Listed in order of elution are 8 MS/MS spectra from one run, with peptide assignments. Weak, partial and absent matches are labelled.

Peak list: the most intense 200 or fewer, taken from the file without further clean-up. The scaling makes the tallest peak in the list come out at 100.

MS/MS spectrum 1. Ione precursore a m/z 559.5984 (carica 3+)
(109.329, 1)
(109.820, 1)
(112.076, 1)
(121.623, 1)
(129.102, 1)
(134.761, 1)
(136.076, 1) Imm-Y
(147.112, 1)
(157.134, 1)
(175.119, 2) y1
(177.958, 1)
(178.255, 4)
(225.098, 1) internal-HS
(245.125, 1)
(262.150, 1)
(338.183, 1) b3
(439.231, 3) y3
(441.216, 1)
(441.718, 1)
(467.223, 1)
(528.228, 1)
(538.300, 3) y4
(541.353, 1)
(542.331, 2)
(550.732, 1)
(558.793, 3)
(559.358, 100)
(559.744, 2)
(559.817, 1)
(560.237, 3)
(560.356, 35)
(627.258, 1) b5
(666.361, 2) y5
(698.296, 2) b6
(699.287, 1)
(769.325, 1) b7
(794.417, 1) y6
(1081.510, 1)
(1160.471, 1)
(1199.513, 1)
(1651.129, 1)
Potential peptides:
  IHSDC[+71.0371]AANQQVTYR: 0.90

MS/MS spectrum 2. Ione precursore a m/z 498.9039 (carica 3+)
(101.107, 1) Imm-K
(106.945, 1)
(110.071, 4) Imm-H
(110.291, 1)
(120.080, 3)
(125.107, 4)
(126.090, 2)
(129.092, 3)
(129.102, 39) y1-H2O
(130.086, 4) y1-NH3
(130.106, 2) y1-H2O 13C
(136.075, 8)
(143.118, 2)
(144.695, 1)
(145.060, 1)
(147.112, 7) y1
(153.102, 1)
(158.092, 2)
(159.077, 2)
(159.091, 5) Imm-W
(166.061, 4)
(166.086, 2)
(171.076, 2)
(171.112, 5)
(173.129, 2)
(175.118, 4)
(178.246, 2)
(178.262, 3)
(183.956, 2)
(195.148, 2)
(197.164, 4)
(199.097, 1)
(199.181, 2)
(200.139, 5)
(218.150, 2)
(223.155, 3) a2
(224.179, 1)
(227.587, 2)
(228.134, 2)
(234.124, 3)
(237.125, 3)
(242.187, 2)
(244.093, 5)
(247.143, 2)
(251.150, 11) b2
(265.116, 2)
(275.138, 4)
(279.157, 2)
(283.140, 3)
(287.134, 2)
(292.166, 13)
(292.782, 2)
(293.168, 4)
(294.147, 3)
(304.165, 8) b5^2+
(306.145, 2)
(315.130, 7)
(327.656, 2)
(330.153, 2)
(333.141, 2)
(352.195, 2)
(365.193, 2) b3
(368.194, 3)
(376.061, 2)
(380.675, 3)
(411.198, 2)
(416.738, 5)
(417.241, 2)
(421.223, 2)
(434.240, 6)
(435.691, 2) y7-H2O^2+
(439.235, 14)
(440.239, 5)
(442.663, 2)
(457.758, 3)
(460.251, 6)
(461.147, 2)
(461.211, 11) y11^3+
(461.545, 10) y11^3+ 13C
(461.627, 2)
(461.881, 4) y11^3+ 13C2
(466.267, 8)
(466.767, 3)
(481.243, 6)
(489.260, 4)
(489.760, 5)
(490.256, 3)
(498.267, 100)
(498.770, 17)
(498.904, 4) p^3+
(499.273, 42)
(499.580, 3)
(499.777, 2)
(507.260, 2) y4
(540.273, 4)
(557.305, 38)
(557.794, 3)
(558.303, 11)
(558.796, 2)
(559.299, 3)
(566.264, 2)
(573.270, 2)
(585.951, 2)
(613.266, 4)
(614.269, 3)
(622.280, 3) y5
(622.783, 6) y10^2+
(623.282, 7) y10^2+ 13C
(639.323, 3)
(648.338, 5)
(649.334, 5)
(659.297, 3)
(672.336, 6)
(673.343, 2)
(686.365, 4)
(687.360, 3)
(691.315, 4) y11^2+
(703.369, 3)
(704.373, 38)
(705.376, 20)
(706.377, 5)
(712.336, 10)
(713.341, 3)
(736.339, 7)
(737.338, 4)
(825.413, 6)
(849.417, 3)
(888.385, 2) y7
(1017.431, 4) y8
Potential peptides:
  LHNLEEHDSSWK: 0.90

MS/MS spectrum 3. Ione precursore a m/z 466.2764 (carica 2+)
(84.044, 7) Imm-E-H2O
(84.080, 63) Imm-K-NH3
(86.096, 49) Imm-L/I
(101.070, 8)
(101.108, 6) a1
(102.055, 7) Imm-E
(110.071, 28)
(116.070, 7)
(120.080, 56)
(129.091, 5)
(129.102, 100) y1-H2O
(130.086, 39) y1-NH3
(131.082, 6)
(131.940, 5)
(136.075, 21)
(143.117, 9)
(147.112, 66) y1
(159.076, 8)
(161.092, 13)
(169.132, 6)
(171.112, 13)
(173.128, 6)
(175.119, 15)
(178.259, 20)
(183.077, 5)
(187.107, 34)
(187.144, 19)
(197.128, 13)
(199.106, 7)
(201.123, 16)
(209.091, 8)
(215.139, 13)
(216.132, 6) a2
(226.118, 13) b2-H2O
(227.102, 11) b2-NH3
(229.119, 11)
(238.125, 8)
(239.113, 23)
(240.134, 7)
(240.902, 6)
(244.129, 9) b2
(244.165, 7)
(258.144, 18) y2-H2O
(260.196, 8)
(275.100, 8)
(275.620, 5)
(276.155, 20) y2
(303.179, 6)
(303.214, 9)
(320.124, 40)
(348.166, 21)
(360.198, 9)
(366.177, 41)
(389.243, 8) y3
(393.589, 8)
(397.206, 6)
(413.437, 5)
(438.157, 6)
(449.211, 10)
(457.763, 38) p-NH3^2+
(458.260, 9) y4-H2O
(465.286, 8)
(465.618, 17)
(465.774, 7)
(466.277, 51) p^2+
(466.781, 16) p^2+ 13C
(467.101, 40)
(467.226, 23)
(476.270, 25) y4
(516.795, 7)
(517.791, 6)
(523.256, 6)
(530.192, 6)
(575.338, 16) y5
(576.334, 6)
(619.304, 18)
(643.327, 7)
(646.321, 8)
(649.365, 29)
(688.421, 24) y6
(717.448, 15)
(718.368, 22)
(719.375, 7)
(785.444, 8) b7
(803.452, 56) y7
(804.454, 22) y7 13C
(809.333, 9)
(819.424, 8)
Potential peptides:
  KDLVSLEK: 0.99

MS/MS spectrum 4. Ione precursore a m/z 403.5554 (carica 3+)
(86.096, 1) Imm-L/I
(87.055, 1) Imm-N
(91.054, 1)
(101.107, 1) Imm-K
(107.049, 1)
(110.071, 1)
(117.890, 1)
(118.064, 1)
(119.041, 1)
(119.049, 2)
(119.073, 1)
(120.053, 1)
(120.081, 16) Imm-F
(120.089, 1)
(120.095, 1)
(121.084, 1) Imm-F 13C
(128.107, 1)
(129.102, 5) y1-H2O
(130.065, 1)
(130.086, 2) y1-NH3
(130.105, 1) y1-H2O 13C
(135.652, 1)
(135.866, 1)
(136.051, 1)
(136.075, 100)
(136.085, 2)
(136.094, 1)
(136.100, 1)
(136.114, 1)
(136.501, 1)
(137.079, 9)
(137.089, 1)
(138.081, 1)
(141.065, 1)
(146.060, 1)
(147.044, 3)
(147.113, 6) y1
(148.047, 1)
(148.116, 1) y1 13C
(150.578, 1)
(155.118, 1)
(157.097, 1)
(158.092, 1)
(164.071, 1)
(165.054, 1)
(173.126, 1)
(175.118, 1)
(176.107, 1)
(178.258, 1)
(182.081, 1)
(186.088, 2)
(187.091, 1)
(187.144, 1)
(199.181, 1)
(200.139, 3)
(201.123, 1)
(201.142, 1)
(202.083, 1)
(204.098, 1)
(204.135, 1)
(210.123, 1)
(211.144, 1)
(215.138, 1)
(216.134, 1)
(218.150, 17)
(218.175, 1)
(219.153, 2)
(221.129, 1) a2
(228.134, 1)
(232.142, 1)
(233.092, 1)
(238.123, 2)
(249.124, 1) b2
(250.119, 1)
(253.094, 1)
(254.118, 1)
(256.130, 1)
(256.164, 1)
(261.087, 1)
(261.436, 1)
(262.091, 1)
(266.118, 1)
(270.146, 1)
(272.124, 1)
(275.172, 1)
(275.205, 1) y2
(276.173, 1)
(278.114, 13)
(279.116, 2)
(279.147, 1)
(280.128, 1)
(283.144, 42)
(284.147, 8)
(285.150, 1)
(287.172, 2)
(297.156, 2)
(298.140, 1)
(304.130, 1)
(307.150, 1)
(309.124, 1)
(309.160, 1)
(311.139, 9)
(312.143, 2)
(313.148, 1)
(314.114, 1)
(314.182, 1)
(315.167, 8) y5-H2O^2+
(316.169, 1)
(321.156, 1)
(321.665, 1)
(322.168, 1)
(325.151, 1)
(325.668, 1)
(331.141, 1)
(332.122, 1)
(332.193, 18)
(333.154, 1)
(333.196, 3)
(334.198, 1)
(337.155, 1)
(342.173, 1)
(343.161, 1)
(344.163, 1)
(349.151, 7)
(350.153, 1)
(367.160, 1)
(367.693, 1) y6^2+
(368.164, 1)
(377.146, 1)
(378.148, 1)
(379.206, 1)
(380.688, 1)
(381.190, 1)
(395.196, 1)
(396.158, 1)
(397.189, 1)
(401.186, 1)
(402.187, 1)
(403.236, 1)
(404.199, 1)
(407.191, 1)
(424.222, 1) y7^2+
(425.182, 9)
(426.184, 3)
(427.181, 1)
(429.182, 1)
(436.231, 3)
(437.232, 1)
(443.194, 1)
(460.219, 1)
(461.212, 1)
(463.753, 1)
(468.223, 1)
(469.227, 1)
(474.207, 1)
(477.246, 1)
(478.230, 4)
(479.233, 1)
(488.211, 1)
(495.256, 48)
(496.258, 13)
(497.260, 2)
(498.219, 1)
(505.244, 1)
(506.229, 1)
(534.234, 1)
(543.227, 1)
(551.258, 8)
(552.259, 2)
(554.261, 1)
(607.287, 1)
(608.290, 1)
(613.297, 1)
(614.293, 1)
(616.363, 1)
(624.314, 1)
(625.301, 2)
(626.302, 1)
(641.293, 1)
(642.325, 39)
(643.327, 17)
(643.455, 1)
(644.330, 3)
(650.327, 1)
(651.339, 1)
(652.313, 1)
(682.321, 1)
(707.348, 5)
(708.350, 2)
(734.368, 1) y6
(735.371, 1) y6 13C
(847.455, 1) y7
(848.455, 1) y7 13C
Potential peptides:
  FTIISNEEKK: 0.60

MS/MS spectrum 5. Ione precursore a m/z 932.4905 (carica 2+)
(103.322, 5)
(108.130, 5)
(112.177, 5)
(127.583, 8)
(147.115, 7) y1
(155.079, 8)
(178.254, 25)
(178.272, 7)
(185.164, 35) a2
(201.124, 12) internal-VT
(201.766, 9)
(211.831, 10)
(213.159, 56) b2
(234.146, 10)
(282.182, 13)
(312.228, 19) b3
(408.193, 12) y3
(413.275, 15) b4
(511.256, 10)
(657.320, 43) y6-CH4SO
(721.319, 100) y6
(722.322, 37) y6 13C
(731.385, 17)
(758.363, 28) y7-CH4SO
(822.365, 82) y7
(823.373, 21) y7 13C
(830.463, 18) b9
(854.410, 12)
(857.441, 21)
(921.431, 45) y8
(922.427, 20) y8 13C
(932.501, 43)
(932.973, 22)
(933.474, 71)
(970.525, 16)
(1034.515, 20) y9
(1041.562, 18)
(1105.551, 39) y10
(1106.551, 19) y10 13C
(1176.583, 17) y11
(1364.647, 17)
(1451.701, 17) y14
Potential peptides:
  VIVTSSTAALVTPTDM[+15.9949]NK: 0.99

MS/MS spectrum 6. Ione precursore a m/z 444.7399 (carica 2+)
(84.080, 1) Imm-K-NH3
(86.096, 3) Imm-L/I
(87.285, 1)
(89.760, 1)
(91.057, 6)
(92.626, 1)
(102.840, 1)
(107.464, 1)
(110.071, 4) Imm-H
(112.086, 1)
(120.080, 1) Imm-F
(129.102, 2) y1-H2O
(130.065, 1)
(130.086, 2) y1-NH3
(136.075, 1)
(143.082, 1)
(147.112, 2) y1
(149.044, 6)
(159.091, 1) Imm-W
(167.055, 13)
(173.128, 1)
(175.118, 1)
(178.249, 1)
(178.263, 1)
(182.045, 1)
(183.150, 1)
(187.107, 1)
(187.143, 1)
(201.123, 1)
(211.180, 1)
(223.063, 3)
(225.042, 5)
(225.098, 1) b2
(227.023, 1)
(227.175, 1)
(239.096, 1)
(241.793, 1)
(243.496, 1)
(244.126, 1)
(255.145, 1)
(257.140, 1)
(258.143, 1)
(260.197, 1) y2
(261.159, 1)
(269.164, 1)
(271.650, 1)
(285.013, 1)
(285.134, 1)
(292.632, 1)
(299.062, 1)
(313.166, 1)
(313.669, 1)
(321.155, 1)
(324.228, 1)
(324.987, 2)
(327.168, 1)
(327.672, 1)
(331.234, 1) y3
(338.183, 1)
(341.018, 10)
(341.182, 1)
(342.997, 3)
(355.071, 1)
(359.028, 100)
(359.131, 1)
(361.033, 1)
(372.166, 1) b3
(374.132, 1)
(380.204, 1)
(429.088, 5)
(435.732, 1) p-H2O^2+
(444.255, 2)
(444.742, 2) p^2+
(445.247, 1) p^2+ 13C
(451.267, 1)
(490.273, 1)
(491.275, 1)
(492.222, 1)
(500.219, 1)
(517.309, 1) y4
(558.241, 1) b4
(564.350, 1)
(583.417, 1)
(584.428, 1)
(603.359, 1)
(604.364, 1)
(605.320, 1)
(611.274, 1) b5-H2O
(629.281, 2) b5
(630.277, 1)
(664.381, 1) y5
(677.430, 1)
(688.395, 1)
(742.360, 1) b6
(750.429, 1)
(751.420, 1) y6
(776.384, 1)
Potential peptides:
  HSFWALK: 0.90

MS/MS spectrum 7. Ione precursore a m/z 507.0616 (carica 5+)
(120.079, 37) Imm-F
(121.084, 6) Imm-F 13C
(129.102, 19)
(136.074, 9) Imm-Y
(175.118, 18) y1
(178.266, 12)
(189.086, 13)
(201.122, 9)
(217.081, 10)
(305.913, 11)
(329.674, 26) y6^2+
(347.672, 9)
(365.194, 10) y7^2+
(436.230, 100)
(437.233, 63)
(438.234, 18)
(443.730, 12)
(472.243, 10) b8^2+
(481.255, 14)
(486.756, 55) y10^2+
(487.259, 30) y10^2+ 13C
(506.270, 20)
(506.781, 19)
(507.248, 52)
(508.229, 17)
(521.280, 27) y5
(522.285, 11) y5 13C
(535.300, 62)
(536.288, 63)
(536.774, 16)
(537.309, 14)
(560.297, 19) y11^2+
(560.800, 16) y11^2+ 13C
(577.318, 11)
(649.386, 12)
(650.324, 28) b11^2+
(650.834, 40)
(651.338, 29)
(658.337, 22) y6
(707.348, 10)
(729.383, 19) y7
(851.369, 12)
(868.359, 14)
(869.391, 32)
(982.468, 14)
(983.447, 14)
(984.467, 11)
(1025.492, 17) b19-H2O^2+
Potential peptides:
  LKDNHATYQLDLFSGVAHGFAAR: 0.90

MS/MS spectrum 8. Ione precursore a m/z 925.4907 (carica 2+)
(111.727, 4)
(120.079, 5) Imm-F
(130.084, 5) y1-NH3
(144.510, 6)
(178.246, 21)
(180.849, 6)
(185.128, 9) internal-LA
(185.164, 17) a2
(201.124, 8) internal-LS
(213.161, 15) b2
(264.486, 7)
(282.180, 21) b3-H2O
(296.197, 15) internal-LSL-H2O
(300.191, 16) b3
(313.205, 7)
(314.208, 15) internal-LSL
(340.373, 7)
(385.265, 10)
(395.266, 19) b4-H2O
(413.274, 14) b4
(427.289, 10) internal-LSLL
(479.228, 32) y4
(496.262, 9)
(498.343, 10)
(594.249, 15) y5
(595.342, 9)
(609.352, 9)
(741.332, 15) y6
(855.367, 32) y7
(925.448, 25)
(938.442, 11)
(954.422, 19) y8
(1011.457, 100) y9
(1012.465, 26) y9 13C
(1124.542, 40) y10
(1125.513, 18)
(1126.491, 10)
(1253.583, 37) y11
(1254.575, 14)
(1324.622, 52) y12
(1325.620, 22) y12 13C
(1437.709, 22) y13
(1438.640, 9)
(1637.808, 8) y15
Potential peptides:
  VLSLLAELGVNFDC[+71.0371]ASK: 0.90

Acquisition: Sample details: organism: Saccharomyces cerevisiae. Digestion enzyme: trypsin. Peptide fragmentation: HCD.